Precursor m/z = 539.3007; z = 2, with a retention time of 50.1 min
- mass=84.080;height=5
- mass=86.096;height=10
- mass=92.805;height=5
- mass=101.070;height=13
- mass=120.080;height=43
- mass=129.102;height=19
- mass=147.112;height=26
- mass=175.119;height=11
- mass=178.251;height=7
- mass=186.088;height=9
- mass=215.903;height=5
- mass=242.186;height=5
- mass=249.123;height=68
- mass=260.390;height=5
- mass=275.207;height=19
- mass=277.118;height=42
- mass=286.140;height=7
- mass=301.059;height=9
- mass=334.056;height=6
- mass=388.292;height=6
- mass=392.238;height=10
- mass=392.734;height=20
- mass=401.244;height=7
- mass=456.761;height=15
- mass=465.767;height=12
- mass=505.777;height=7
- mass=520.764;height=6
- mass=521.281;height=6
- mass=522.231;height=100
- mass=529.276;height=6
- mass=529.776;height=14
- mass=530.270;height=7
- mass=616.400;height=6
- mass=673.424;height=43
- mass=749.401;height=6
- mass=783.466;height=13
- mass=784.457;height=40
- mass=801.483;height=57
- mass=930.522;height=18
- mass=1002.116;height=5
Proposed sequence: FEQGEVIKK 0.99
Chemical formula: C49H80N12O15; Theoretical neutral mass: 1076.5866 Da; Explained intensity: 71%; Order not fixed by the main ion series: E5-V6
Matched peaks: 249.12 [a2], 801.48 [y7], 673.42 [y6], 120.08 [imm F], 277.12 [b2], 784.46 [y7-NH3], 147.11 [y1], 392.73 [y7-NH3++], 129.10 [y1-H2O], 275.21 [y2], 930.52 [y8], 456.76 [y8-H2O++], 783.47 [y7-H2O], 101.07 [imm Q], 465.77 [y8++], 392.24 [y7-H2O++], 86.10 [imm L/I], 186.09 [internal-QG], 401.24 [y7++], 286.14 [internal-GEV], 616.40 [y5], 388.29 [y3], 84.08 [imm K-NH3], 242.19 [internal-IK]

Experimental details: Sample details: organism: Saccharomyces cerevisiae. The protein sample was treated with trypsin for digestion. Method used for fragmentation: HCD.